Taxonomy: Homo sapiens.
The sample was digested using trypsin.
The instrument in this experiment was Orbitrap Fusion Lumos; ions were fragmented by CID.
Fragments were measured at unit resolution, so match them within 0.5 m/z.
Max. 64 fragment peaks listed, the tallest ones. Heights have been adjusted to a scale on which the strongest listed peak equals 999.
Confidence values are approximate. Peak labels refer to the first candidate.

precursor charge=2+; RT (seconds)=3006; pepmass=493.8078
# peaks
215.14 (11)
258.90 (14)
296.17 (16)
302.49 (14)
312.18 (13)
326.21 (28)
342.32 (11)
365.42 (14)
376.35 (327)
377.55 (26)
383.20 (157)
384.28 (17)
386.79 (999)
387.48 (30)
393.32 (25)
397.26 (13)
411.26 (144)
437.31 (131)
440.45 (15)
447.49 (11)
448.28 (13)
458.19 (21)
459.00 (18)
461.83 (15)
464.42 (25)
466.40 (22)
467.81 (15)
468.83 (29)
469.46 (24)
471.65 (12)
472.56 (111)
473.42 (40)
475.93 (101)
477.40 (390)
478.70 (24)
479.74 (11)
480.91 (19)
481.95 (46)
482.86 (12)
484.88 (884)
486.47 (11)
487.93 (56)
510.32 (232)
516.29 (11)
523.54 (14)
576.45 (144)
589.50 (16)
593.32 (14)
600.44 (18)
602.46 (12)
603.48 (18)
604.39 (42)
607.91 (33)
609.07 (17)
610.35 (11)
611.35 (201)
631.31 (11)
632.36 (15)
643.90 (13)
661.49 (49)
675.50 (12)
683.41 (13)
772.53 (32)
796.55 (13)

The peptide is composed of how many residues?
7 residues in total.

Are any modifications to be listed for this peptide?
Yes. To be listed: acetylation on the N-terminus and a TMT 6/10/11-plex tag on K7.

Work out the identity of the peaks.
376.35 is y(1) +K(tmt), 477.40 is y(2) +T, 576.45 is y(3) +V, 772.53 is y(5) +PV, 386.79 is y(5)^2, 437.31 is y(6)^2 +T, 411.26 is b(4), 510.32 is b(5) +V, 611.35 is b(6) +T, 393.32 is b(4)-18, 383.20 is a(4), 484.88 is p-18^2, 377.55 is y(1) isotope

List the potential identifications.
(ac)-ATPVVTK(tmt)
Reliability: secure
Could also be: none in contention

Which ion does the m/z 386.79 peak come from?
At m/z 386.79 the ion is y(5)^2, which denotes the last 5 residues (PVVTK), charge 2+.

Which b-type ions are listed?
b4, b5 and b6.